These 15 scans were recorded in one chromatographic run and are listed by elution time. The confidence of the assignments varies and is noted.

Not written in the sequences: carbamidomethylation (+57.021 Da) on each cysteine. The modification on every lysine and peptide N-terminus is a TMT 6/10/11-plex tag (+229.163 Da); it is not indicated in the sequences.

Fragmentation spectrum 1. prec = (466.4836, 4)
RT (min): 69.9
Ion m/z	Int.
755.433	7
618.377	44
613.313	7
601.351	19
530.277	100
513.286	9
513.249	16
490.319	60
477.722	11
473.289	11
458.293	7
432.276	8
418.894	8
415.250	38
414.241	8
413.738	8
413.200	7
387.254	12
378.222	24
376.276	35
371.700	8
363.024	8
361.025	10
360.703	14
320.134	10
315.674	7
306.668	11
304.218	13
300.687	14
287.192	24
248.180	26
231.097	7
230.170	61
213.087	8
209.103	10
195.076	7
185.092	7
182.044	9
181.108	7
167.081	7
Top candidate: GQDM(+15.99)ETEAHQNK at M+1, confident, 99%
Theoretical neutral mass: 1860.9042 Da | Backbone bonds with an ion: 8 of 11
Peak labels: 181.108 internal-AH-28, 209.103 internal-AH, 213.087 internal-ET-18, 230.170 intact tag, 231.097 internal-ET, 287.192 b1, 376.276 y1, 378.222 y4^2+, 387.254 a2, 413.738 y5^2+, 414.241 y5^2+ 13C, 415.250 b2, 473.289 y2-17, 490.319 y2, 513.249 b3-17, 530.277 b3, 601.351 y3-17, 613.313 b4-64, 618.377 y3, 755.433 y4

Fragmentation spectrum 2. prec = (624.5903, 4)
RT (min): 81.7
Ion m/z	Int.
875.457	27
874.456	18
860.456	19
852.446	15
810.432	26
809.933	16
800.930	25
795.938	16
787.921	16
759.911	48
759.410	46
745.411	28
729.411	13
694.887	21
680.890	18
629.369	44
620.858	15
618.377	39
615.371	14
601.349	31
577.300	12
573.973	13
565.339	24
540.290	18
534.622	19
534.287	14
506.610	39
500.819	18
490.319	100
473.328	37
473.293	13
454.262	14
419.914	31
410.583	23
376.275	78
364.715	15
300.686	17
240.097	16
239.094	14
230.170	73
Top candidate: RKQEEQMETEQQNK at M+2, confident, 99%
Theoretical neutral mass: 2492.3262 Da | Backbone bonds with an ion: 10 of 13
Peak labels: 230.170 intact tag, 376.275 y1, 419.914 b6^3+, 473.293 y2-17, 490.319 y2, 500.819 b4^2+, 506.610 b8^3+, 540.290 b9^3+, 565.339 b5^2+, 601.349 y3-17, 618.377 y3, 620.858 b6-17^2+, 629.369 b6^2+, 694.887 b7^2+, 729.411 y4-17, 759.410 b8^2+, 759.911 b8^2+ 13C, 800.930 b9-18^2+, 809.933 b9^2+, 810.432 b9^2+ 13C, 874.456 b10^2+

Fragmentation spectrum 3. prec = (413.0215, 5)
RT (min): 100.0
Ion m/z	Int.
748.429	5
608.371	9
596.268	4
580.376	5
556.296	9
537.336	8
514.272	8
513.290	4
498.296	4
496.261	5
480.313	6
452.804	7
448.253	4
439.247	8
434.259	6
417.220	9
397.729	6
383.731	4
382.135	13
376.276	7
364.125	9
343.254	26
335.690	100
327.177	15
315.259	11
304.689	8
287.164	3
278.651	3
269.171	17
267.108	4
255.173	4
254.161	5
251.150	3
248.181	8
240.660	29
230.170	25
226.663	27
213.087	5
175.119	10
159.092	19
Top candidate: LHGAWTLHEDPRQNR at M+2, confident, 99%
Theoretical neutral mass: 2058.0710 Da | Backbone bonds with an ion: 10 of 14
Peak labels: 159.092 Imm-W, 175.119 y1, 213.087 internal-DP, 230.170 intact tag, 240.660 b2^2+, 251.150 internal-LH, 254.161 internal-PR, 267.108 internal-HE, 269.171 b3^2+, 278.651 y4-17^2+, 287.164 y4^2+, 304.689 b4^2+, 315.259 a1, 327.177 y5-17^2+, 335.690 y5^2+, 343.254 b1, 364.125 internal-HED-18, 382.135 internal-HED, 397.729 b5^2+, 417.220 y3, 439.247 b6-18^2+, 448.253 b6^2+, 480.313 b2, 496.261 b11^3+, 537.336 b3, 556.296 y4-17, 580.376 a4, 608.371 b4

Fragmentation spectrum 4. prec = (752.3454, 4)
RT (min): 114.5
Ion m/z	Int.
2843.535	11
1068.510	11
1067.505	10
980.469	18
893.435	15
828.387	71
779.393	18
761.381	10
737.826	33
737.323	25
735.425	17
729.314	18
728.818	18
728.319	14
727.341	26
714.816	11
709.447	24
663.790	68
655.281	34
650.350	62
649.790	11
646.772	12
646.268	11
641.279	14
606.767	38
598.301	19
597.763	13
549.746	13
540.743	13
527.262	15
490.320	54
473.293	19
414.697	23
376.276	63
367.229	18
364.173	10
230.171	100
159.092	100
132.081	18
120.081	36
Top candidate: HCAEM(+15.99)SSNNNFLTWSSNECNK at M+2, leaning, 70% / HCAEMSSNNNFLTW(+15.99)SSNECNK at M+2, doubtful, 10% / none of these, doubtful, 20%
Localization is not certain.
Peak labels for the leading candidate: 120.081 Imm-F, 159.092 Imm-W, 230.171 intact tag, 364.173 b4^2+, 367.229 b1, 376.276 y1, 473.293 y2-17, 490.320 y2, 527.262 b2, 598.301 b3, 650.350 y3, 727.341 b4, 761.381 y4-18, 779.393 y4, 893.435 y5, 980.469 y6, 1067.505 y7, 1068.510 y7 13C

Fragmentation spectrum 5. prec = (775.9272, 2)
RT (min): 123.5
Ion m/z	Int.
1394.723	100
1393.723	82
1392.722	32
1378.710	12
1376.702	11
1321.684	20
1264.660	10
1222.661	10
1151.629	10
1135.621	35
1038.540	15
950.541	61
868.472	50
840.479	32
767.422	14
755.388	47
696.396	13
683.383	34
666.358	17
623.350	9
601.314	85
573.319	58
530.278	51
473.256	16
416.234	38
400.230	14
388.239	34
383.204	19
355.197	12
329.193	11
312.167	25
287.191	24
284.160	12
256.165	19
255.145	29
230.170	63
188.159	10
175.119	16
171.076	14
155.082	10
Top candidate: GEGGAPGLP(+15.99)GIAGPR, leaning, 75% / none of these, doubtful, 25%
Peak labels: 155.082 internal-PG, 171.076 internal-P(+15.99)G, 175.119 y1, 230.170 intact tag, 255.145 y2-17, 284.160 internal-GLP(+15.99), 287.191 b1, 312.167 y3-17, 329.193 y3, 355.197 internal-P(+15.99)GIA, 383.204 y4-17, 388.239 a2, 400.230 y4, 416.234 b2, 473.256 b3, 530.278 b4, 573.319 a5, 601.314 b5, 666.358 y7-17, 683.383 y7, 755.388 b7, 840.479 a8, 868.472 b8, 950.541 y10, 1038.540 b10, 1135.621 y13, 1151.629 b11, 1222.661 b12, 1264.660 y14

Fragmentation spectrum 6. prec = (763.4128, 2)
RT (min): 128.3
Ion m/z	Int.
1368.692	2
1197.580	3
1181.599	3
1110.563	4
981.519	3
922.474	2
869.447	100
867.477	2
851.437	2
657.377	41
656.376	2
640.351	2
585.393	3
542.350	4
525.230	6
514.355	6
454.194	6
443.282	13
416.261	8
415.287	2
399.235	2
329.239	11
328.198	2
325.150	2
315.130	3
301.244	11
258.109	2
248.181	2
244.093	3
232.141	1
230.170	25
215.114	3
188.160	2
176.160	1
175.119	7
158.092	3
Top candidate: VNVDE(-18.01)VGGEALGR, fairly confident, 85% / none of these, doubtful, 15%
Theoretical neutral mass: 1524.8099 Da | Backbone bonds with an ion: 10 of 12
Peak labels: 158.092 y1-17, 175.119 y1, 215.114 y2-17, 230.170 intact tag, 232.141 y2, 244.093 internal-GGE, 258.109 internal-GEA, 301.244 a1, 315.130 internal-GGEA, 325.150 internal-E(-18.01)VGG, 328.198 y3-17, 329.239 b1, 399.235 y4-17, 415.287 a2, 416.261 y4, 443.282 b2, 514.355 a3, 542.350 b3, 640.351 b4-17, 657.377 b4, 851.437 y9-18, 867.477 b6, 869.447 y9, 981.519 b8, 1110.563 b9, 1181.599 b10, 1197.580 y12

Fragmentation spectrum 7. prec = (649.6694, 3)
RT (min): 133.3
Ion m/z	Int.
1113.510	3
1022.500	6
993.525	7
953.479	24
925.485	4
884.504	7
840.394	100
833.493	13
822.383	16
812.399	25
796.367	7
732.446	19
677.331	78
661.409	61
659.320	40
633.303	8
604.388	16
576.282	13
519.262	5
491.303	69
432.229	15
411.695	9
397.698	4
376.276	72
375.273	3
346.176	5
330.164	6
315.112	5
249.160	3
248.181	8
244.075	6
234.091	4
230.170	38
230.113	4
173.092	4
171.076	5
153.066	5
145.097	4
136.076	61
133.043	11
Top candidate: SDSGTYICTAGIDK at M+1, confident, 99%
Theoretical neutral mass: 1944.9868 Da | Backbone bonds with an ion: 12 of 13
Peak labels: 133.043 Imm-C(cam), 136.076 Imm-Y, 145.097 internal-TA-28, 173.092 internal-TA, 230.113 internal-TAG, 230.170 intact tag, 376.276 y1, 432.229 b2, 491.303 y2, 519.262 b3, 576.282 b4, 604.388 y3, 659.320 b5-18, 661.409 y4, 677.331 b5, 732.446 y5, 812.399 a6, 822.383 b6-18, 833.493 y6, 840.394 b6, 925.485 a7, 953.479 b7, 993.525 y7, 1113.510 b8

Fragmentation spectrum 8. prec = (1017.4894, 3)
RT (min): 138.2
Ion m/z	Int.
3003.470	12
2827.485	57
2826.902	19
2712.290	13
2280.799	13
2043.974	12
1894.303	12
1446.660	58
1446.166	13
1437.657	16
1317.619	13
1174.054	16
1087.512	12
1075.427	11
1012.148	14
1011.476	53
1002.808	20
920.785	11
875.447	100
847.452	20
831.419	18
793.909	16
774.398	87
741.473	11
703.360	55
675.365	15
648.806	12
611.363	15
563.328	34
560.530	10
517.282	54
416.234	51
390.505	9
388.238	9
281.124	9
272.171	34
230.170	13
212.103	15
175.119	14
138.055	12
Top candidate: GETWATPNCSEATCEGNNVISLRPR at M+2, fairly confident, 90%
Theoretical neutral mass: 3047.4392 Da | Backbone bonds with an ion: 10 of 24
Peak labels: 175.119 y1, 212.103 internal-PN, 230.170 intact tag, 272.171 y2, 388.238 a2, 416.234 b2, 517.282 b3, 563.328 y10^2+, 611.363 y5-17, 675.365 a4, 703.360 b4, 741.473 y6, 774.398 b5, 793.909 y14^2+, 847.452 a6, 875.447 b6, 1087.512 y19^2+

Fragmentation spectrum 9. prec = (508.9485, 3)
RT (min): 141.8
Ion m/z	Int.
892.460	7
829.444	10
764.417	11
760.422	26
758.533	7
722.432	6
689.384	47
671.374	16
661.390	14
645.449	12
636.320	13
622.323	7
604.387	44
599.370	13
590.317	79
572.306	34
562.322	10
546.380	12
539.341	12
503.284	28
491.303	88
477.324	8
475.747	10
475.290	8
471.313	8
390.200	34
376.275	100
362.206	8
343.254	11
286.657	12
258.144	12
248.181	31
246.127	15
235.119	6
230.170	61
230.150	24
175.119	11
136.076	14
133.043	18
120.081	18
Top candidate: CLSVACLDK at M+1, confident, 99%
Theoretical neutral mass: 1522.8253 Da | Backbone bonds with an ion: 8 of 8
Peak labels: 133.043 Imm-C(cam), 230.170 intact tag, 258.144 internal-SVA, 362.206 a1, 376.275 y1, 390.200 b1, 475.290 a2, 491.303 y2, 503.284 b2, 562.322 a3, 572.306 b3-18, 590.317 b3, 604.387 y3, 661.390 a4, 671.374 b4-18, 689.384 b4, 760.422 b5, 764.417 y4

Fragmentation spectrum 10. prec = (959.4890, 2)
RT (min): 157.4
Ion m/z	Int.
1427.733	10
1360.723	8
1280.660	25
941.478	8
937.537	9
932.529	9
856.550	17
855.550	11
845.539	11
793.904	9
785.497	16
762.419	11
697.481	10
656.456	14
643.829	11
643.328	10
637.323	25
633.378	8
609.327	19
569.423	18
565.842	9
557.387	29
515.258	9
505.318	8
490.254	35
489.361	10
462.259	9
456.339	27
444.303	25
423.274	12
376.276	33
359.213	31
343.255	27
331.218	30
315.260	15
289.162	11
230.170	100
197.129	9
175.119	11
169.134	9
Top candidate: EMFPIEAGAINPENR at M+1, confident, 99%
Theoretical neutral mass: 1915.9665 Da | Backbone bonds with an ion: 7 of 14
Peak labels: 175.119 y1, 230.170 intact tag, 289.162 y2, 331.218 a1, 359.213 b1, 462.259 a2, 490.254 b2, 515.258 y4, 609.327 a3, 637.323 b3, 941.478 y9, 1280.660 y12, 1427.733 y13

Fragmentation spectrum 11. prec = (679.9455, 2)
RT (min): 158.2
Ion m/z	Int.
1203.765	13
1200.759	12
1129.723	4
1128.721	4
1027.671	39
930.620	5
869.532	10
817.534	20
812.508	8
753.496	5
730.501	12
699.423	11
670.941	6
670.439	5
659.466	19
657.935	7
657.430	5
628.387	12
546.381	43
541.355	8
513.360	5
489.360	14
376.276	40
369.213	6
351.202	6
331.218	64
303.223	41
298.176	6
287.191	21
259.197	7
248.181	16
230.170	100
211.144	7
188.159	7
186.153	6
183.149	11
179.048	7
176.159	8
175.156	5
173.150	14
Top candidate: TPLSALGLK at M+1, fairly confident, 90%
Theoretical neutral mass: 1356.8746 Da | Backbone bonds with an ion: 8 of 8
Peak labels: 183.149 internal-PL-28, 211.144 internal-PL, 230.170 intact tag, 298.176 internal-PLS, 303.223 a1, 331.218 b1, 369.213 internal-PLSA, 376.276 y1, 489.360 y2, 513.360 a3, 541.355 b3, 546.381 y3, 628.387 b4, 659.466 y4, 670.439 parent-18^2+, 670.941 parent-18^2+ 13C, 699.423 b5, 730.501 y5, 812.508 b6, 817.534 y6, 869.532 b7, 930.620 y7, 1027.671 y8

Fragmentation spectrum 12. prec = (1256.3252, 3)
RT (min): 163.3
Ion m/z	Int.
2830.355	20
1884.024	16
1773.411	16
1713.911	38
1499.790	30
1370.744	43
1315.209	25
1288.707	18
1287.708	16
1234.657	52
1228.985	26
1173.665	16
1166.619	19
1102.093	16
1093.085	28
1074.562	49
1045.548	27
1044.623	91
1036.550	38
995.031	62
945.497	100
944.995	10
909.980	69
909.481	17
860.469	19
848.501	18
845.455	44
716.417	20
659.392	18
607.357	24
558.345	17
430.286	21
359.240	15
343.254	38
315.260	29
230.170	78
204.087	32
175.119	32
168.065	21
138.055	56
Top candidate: LSQTSNVDKEEEAVTIEM(+15.99)NEPVQLTFALR at M+1, confident, 98%
Theoretical neutral mass: 3764.9548 Da | Backbone bonds with an ion: 21 of 28
Peak labels: 175.119 y1, 230.170 intact tag, 315.260 a1, 343.254 b1, 359.240 y3, 430.286 b2, 558.345 b3, 607.357 y5, 659.392 b4, 716.417 b9^2+, 845.455 b11^2+, 848.501 y7, 860.469 b6, 909.980 b12^2+, 945.497 b13^2+, 995.031 b14^2+, 1036.550 b15-18^2+, 1044.623 y9, 1045.548 b15^2+, 1074.562 b8, 1093.085 b16-18^2+, 1102.093 b16^2+, 1166.619 b17^2+, 1173.665 y10, 1234.657 parent-64^3+, 1287.708 y11, 1288.707 y11 13C, 1370.744 y12-64, 1499.790 y13-64, 1713.911 y15-64, 1884.024 y17-64

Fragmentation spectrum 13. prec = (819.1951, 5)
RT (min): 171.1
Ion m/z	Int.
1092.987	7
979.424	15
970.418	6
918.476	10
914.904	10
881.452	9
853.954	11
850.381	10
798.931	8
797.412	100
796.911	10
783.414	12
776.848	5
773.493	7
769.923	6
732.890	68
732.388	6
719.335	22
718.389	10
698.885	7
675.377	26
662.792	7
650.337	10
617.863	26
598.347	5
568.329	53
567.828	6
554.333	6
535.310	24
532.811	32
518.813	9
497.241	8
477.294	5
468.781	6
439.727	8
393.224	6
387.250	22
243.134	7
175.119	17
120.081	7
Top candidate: KADYQAVDDEIEANLEEFDISEDDIDDGFRR at M+1, confident, 99%
Theoretical neutral mass: 4089.9333 Da | Backbone bonds with an ion: 22 of 30
Peak labels: 120.081 Imm-F, 175.119 y1, 243.134 internal-EI, 387.250 b3^2+, 439.727 y7^2+, 468.781 b4^2+, 497.241 y8^2+, 532.811 b5^2+, 535.310 y4, 568.329 b6^2+, 617.863 b7^2+, 650.337 y5, 662.792 y11^2+, 675.377 b8^2+, 719.335 y12^2+, 732.890 b9^2+, 773.493 b3, 776.848 y13^2+, 797.412 b10^2+, 850.381 y14^2+, 853.954 b11^2+, 914.904 y15^2+, 918.476 b12^2+, 970.418 y16-18^2+, 979.424 y16^2+, 1092.987 y18^2+

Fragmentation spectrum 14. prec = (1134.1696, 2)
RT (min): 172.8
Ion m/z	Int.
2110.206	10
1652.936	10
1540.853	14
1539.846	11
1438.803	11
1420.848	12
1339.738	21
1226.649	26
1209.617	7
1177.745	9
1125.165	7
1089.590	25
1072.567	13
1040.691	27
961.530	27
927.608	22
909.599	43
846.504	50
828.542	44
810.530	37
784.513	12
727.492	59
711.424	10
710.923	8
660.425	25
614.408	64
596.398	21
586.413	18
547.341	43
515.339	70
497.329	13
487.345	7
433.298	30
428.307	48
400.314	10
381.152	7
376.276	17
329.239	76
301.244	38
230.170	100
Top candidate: VVSVLTVLHQDWLNGK at M+1, confident, 99%
Theoretical neutral mass: 2265.3251 Da | Backbone bonds with an ion: 15 of 15
Peak labels: 230.170 intact tag, 301.244 a1, 329.239 b1, 376.276 y1, 381.152 internal-HQD, 400.314 a2, 428.307 b2, 433.298 y2, 487.345 a3, 497.329 b3-18, 515.339 b3, 547.341 y3, 586.413 a4, 596.398 b4-18, 614.408 b4, 660.425 y4, 710.923 b11^2+, 711.424 b11^2+ 13C, 727.492 b5, 810.530 b6-18, 828.542 b6, 846.504 y5, 909.599 b7-18, 927.608 b7, 961.530 y6, 1040.691 b8, 1072.567 y7-17, 1089.590 y7, 1125.165 parent-17^2+, 1177.745 b9, 1209.617 y8-17, 1226.649 y8, 1339.738 y9, 1420.848 b11, 1438.803 y10, 1539.846 y11, 1540.853 y11 13C, 1652.936 y12

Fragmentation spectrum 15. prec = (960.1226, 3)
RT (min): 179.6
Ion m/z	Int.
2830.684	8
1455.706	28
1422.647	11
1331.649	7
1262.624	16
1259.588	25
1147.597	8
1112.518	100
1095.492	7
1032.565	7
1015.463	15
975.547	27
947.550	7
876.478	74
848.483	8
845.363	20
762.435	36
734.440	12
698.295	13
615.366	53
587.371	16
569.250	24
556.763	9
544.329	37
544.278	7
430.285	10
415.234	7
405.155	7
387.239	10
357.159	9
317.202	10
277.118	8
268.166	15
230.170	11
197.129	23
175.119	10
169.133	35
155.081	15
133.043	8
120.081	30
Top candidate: SLNAFNVGDDCPVFPGLFEFCSR at M+1, confident, 99%
Theoretical neutral mass: 2876.3465 Da | Backbone bonds with an ion: 18 of 22
Peak labels: 120.081 Imm-F, 133.043 Imm-C(cam), 155.081 internal-PG, 169.133 internal-PV-28, 175.119 y1, 197.129 internal-PV, 230.170 intact tag, 268.166 internal-PGL, 277.118 internal-FE, 317.202 b1, 357.159 internal-CPV, 405.155 y3-17, 415.234 internal-FPGL, 430.285 b2, 544.278 internal-PGLFE, 544.329 b3, 556.763 y9^2+, 569.250 y4, 587.371 a4, 615.366 b4, 698.295 y5, 734.440 a5, 762.435 b5, 845.363 y6, 848.483 a6, 876.478 b6, 947.550 a7, 975.547 b7, 1015.463 y8, 1032.565 b8, 1095.492 y9-17, 1112.518 y9, 1147.597 b9, 1259.588 y10, 1262.624 b10, 1422.647 b11, 1455.706 y12

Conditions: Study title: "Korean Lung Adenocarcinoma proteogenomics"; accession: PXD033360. The sample material stems from Homo sapiens. Cleavage enzyme: trypsin. For these measurements the instrument was Q Exactive and fragmentation was done by HCD.